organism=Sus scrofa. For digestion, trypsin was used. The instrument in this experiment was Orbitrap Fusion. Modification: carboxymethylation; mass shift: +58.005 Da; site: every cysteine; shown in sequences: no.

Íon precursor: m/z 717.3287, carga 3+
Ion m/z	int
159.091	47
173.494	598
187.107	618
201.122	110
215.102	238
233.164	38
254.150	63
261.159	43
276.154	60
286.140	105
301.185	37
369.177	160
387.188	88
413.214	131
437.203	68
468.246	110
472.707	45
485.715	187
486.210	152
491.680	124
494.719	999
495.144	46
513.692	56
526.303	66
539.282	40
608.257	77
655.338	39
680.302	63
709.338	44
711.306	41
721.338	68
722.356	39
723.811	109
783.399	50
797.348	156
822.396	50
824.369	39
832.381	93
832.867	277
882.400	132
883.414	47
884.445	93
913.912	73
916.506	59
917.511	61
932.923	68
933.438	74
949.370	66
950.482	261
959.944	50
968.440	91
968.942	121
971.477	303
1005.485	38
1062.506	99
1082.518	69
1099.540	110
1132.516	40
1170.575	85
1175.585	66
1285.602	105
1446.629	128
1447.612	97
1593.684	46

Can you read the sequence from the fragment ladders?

The precursor has m/z 717.3287 and charge 3+, which gives a neutral mass of 2148.964 Da.

From a start of water plus a proton (19.018), the y ions read from the C-terminal end:
y2 276.154: +257.136 = a gap consistent with A + W, or E + K, or R + T
y3 413.214: +137.060 = H
y4 526.303: +113.089 = L/I
y5 655.338: +129.035 = E
y6 783.399: +128.061 = Q
y7 884.445: +101.046 = T
y8 971.477: +87.032 = S
y9 1099.540: +128.063 = Q
y10 1170.575: +71.035 = A
y11 1285.602: +115.027 = D
y12 1446.629: +161.027 = C(+58.01)
y13 1593.684: +147.055 = F
Last y ion to MH+: 556.29 = a gap, left open

b series (read from the N-terminus; start 1.007, a proton):
b2 215.102: +214.095 = a gap consistent with D + V
b3 286.140: +71.038 = A
b4 387.188: +101.048 = T

Given the precursor mass, the b ion at 387.188 and the y ion at 1593.684 break bonds that are 170.11 apart: a gap consistent with A + V, or G + L/I

These steps get as far as [gap 214.095]AT[gap 170.11]FCDAQSTQELH[gap 257.136], leaving the gaps open. L = Leu or Ile.

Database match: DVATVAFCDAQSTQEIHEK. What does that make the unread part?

214.095 = DV (calculated 214.095)
170.11 = VA (calculated 170.106)
257.136 = EK (calculated 257.138)
Peptide mass: 2148.963 Da (calculated).

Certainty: 99%
Peak assignments:
ion	m/z
y2	276.154
y3	413.214
y4	526.303
y5	655.338
y6	783.399
y7	884.445
y8	971.477
y9	1099.540
y10	1170.575
y11	1285.602
y12	1446.629
y12²⁺	723.811
y13	1593.684
y13²⁺	797.348
y14²⁺	832.867
y15²⁺	882.400
y16²⁺	932.923
y17²⁺	968.440
b2	215.102
b3	286.140
b4	387.188
y9-NH3	1082.518
b4-H2O	369.177
b5-H2O	468.246
b6-H2O	539.282
a2	187.107
TV internal	201.122
y17²⁺ 13C	968.942